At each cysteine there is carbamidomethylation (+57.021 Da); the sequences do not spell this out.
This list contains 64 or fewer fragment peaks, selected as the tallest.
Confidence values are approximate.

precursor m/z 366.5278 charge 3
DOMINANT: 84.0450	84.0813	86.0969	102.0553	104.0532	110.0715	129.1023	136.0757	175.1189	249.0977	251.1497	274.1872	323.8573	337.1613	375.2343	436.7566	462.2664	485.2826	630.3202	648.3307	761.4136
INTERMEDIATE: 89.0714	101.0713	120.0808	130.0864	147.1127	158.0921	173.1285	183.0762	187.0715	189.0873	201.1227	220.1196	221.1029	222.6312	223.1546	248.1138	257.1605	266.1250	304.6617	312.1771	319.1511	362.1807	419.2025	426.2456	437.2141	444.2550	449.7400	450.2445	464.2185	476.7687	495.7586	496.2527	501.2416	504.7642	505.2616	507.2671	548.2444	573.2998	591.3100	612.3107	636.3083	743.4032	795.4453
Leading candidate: AQHLGESTVR
Reliability: 99%
Molecular formula: C45H76N16O16 | Precursor error: -0.9 ppm | Matched intensity: 61% | Backbone bonds with an ion: 8 of 9 | Protein: ATP synthase F(1) complex subunit beta, mitochondrial (ATP5F1B, P06576) | Species: Homo sapiens | Observed mass: 1096.562 Da | Cleavage: one end was not made by the enzyme | Order taken from the database: A1-Q2
What each peak is: y1 +R 175.1189, y2 +V 274.1872, y3 +T 375.2343, y4 +S 462.2664, y5 +E 591.3100, y6 +G 648.3307, y7 +L 761.4136, y8++ +H 449.7400, b3 +AQH 337.1613, b4 +L 450.2445, b5 +G 507.2671, b6 +E 636.3083, y1-NH3 158.0921, y2-NH3 257.1605, y4-H2O 444.2550, y4-H2O++ 222.6312, y5-H2O 573.2998, y6-H2O 630.3202, y7-H2O 743.4032, y9-H2O++ 504.7642, b2-NH3 183.0762, b3-H2O 319.1511, internal-TV-CO 173.1285, internal-GE 187.0715, internal-ST 189.0873, internal-TV 201.1227, internal-HL-CO 223.1546, internal-HL 251.1497, internal-QH 266.1250, internal-HLGE 437.2141, immonium E-H2O 84.0450, immonium L/I 86.0969, immonium Q 101.0713, immonium E 102.0553, immonium H 110.0715, y9-H2O++ M+1 505.2616

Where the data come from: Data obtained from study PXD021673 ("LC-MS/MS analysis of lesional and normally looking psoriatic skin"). Organism(s): Homo sapiens. Sample conditions: material: healthy skin; clinical group: healthy volunteer. Digested with trypsin. Instrument: Q Exactive, HCD.